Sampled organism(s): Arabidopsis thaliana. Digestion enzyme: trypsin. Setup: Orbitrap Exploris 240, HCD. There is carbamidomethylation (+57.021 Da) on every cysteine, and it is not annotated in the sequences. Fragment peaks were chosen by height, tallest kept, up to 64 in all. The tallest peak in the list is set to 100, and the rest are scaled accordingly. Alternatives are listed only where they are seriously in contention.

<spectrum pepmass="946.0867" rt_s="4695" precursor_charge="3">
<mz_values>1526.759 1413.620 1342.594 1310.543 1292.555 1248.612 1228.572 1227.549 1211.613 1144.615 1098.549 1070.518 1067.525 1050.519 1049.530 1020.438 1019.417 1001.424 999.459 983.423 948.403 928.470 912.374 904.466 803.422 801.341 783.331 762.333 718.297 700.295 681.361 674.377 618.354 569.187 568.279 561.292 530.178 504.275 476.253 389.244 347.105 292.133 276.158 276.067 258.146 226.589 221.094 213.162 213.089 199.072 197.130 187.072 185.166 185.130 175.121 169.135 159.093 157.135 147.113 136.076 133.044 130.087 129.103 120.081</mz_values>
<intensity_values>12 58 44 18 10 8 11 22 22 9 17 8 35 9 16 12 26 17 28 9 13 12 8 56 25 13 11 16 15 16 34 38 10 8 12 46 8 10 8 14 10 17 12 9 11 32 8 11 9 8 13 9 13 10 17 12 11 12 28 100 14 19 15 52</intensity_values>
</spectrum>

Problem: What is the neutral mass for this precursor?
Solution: 2835.238 Da, which is the difference m/z − 1.00728 multiplied by 3.

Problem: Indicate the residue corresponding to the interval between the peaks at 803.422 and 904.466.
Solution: Delta = 101.044; match: threonine (T) (residue mass 101.048).

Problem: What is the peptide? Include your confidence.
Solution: ESEDSGITEAYGAIADCYTELGDLEK
Match confidence: 99%

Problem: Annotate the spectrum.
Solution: imm. Y (136.076) | y12 (1413.620) | y8 (904.466) | y5 (561.292) | y11 (1342.594) | y6 (674.377) | y9 (1067.525) | y1 (147.113) | b10 (1019.417) | y7 (803.422) | y10 (1227.549) | y1-NH3 (130.087) | b13 (1310.543) | b10-H2O (1001.424) | internal AYG (292.133) | y9-H2O (1049.530) | b7-H2O (700.295) | y1-H2O (129.103) | b7 (718.297) | imm. C(cam) (133.044) | y3 (389.244) | b9 (948.403) | b8-H2O (801.341) | y2 (276.158) | internal AI-CO (157.135) | y2-H2O (258.146) | y4 (504.275) | b13-H2O (1292.555) | internal ADC (347.105) | internal AI (185.130) | y9-NH3 (1050.519) | internal AD (187.072) | internal DC (276.067) | b2-H2O (199.072) | b5-H2O (530.178) | internal YG (221.094)

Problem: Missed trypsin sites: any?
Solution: It has none.

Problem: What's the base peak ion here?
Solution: mz=136.076; ion=imm. Y; description=the immonium ion of tyrosine

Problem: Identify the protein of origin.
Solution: Protein FLUORESCENT IN BLUE LIGHT, chloroplastic (FLU, Q940U6), residues 276 to 301.